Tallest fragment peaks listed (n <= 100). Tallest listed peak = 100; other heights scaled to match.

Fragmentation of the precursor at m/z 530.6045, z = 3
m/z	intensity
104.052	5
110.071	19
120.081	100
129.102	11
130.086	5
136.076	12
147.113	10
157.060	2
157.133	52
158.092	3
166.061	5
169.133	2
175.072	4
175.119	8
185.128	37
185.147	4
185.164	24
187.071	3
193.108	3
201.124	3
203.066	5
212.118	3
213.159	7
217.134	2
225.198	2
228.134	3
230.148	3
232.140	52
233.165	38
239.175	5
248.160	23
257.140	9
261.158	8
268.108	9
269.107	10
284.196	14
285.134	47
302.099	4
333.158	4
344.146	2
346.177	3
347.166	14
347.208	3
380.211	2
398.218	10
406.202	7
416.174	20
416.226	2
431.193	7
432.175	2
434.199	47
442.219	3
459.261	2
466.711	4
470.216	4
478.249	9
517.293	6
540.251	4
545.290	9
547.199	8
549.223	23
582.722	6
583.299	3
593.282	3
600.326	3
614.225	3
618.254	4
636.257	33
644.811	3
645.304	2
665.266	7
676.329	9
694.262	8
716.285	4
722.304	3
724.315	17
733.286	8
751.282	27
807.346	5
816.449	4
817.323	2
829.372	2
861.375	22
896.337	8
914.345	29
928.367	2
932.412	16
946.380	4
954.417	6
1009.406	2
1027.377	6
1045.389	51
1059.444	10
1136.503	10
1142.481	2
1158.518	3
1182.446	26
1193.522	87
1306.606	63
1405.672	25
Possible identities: {"ALVLGGFAHMDTETK": 0.99}
Modifications: none
Theoretical neutral mass: 1588.7919 Da
Precursor mass error: -0.2 ppm
Intensity explained: 46%
Cleavages seen: 11 of 14
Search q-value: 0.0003
Stretches of unproven order: A1-L2, G6-F7, T12-E13
Fragment matches:
ion	m/z
immonium M	104.052
immonium H	110.071
immonium F	120.081
y1-H2O	129.102
y1-NH3	130.086
y1	147.113
a2	157.133
b2	185.128
int(LV-CO)	185.164
int(LV)	213.159
int(LGG)	228.134
y2-H2O	230.148
y2	248.160
int(HM)	269.107
b3	284.196
y7++	431.193
y8++	466.711
y4	478.249
y5	593.282
y6	724.315
y7	861.375
y8	932.412
y10	1136.503
y11	1193.522
y12	1306.606
y13	1405.672

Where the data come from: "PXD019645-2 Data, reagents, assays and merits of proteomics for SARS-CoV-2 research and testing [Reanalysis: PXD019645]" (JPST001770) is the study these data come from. Digestion enzyme: trypsin. Run on Orbitrap Fusion Lumos.